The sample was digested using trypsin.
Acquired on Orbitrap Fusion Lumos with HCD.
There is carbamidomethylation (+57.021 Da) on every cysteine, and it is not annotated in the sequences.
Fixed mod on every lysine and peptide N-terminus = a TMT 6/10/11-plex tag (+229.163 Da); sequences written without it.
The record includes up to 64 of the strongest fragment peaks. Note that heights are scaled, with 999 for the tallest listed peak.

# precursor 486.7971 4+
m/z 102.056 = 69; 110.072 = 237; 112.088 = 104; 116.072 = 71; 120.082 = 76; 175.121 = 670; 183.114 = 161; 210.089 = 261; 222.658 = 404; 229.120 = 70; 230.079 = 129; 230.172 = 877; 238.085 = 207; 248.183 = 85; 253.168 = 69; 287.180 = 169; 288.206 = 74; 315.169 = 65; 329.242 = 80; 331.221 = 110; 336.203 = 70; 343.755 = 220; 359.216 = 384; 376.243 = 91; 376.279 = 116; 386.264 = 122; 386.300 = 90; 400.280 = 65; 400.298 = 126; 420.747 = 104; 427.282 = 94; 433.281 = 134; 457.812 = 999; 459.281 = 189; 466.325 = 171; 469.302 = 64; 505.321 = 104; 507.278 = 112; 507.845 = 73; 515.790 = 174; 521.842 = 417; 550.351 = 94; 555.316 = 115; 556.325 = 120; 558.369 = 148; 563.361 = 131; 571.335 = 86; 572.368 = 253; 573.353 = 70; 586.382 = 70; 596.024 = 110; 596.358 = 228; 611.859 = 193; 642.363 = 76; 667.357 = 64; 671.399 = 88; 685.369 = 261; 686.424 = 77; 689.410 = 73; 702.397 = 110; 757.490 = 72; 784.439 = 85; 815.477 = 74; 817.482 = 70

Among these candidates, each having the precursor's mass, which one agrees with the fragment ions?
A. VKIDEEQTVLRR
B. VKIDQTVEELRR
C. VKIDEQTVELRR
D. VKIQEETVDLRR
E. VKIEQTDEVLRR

Result: B, VKIDQTVEELRR. In terms of matched b and y ions, the counts are 8 for A, 14 for B, 11 for C, 6 for D and 6 for E.

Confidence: confident, 99%
Interpreted peaks:
102.056: imm(E)
112.088: imm(R-NH3)
175.121: y(1)
222.658: y(3)++
229.120: int. ID
230.172: intact tag
287.180: y(4)++
329.242: b(1)
331.221: y(2)
343.755: b(2)++
400.298: b(3)++
427.282: y(3)-NH3
457.812: b(4)++
507.278: y(8)-NH3++
515.790: y(8)++
521.842: b(5)++
556.325: y(4)-NH3
563.361: b(6)-H2O++
572.368: b(6)++
573.353: y(4)
586.382: int. KID
685.369: y(5)-NH3
686.424: b(8)++
702.397: y(5)
784.439: y(6)-NH3